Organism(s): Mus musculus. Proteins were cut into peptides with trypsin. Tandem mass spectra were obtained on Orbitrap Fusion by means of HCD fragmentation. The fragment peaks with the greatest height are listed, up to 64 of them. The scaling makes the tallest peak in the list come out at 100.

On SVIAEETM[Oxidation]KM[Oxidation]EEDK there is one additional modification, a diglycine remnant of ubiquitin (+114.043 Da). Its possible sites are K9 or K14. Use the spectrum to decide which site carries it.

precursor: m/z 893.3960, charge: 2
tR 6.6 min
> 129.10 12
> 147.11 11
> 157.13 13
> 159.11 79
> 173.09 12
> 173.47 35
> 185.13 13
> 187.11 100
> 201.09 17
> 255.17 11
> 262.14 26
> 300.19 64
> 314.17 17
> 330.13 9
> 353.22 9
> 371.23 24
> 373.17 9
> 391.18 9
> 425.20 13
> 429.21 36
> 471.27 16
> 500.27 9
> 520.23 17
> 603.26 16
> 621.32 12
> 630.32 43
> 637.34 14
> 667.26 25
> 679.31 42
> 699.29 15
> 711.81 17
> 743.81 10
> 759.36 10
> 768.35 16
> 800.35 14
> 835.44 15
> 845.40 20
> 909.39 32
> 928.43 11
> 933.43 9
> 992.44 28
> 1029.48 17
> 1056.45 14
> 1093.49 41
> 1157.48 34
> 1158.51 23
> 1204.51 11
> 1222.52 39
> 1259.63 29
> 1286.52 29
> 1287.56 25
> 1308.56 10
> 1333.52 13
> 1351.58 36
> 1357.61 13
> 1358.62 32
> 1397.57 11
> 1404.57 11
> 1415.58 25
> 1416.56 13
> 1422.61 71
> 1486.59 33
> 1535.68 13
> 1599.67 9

K9, not K14, is consistent with y2 at 262.14, y4 at 520.23 and y5 at 667.26. The modified residue is K9: SVIAEETM[Oxidation]K[GG]M[Oxidation]EEDK.

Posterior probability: 99%
Annotation:
* 129.10 = y1-H2O
* 147.11 = y1
* 157.13 = int(IA-CO)
* 159.11 = a2
* 173.09 = int(AE-CO)
* 185.13 = int(IA)
* 187.11 = b2
* 201.09 = int(AE)
* 262.14 = y2
* 300.19 = b3
* 314.17 = int(IAE)
* 330.13 = int(AEE)
* 353.22 = b4-H2O
* 371.23 = b4
* 373.17 = y3-H2O
* 391.18 = y3
* 500.27 = b5
* 520.23 = y4
* 603.26 = y5-CH4SO
* 667.26 = y5
* 699.29 = y10-H2O 2+
* 711.81 = y11-CH4SO 2+
* 743.81 = y11 2+
* 768.35 = y12-CH4SO 2+
* 800.35 = y12 2+
* 845.40 = y6-CH4SO
* 909.39 = y6
* 992.44 = y7-CH4SO
* 1056.45 = y7
* 1093.49 = y8-CH4SO
* 1157.48 = y8
* 1222.52 = y9-CH4SO
* 1286.52 = y9
* 1351.58 = y10-CH4SO
* 1397.57 = y10-H2O
* 1415.58 = y10
* 1422.61 = y11-CH4SO
* 1486.59 = y11
* 1535.68 = y12-CH4SO
* 1599.67 = y12